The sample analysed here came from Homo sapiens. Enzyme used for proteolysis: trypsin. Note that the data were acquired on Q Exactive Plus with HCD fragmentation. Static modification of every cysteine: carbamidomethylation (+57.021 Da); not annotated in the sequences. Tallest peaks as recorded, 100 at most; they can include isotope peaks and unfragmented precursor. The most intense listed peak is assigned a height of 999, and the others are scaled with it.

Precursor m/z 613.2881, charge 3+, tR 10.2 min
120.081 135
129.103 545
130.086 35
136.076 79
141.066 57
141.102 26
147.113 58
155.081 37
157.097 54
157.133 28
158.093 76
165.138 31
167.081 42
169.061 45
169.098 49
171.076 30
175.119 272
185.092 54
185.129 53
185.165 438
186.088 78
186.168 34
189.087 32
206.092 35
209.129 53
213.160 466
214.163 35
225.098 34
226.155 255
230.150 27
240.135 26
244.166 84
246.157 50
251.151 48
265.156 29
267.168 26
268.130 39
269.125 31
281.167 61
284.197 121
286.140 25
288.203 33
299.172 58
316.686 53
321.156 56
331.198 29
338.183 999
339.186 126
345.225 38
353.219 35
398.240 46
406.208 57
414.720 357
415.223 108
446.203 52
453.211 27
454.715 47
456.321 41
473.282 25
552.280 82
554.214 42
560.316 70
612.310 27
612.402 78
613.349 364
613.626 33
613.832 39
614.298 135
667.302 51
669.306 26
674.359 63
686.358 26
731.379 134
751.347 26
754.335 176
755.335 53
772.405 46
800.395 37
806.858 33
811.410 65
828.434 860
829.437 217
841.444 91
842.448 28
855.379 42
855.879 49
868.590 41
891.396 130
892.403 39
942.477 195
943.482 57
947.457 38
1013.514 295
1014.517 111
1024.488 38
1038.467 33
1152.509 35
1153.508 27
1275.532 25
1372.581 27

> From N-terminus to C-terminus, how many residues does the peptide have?
Peptide length = 16 residues.

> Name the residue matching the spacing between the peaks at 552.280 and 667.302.
The gap is 115.022, which matches aspartate (D), residue mass 115.027.

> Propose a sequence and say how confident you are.
  KPSTSGQNFHSDVDYR, very strong, 99%

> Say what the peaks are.
175.119 y1 | 338.183 y2 | 453.211 y3 | 552.280 y4 | 667.302 y5 | 754.335 y6 | 891.396 y7 | 446.203 y7++ | 1038.467 y8 | 1152.509 y9 | 669.306 y11++ | 806.858 y14++ | 855.379 y15++ | 226.155 b2 | 157.097 b3++ | 686.358 b7 | 800.395 b8 | 947.457 b9 | 158.093 y1-NH3 | 321.156 y2-NH3 | 268.130 y4-NH3++ | 209.129 b2-NH3 | 286.140 int PST | 120.081 F immonium | 136.076 Y immonium | 339.186 y2 isotope | 755.335 y6 isotope | 855.879 y15++ isotope | 892.403 y7 isotope | 1153.508 y9 isotope
Probable co-eluting peptide: VLANPGNSQVAR, charge 2, m/z 613.34; its peaks: 213.160 b2 | 246.157 y2 | 284.197 b3 | 345.225 y3 | 398.240 b4 | 473.282 y4 | 560.316 y5 | 674.359 y6 | 731.379 y7 | 828.434 y8 | 942.477 y9 | 1013.514 y10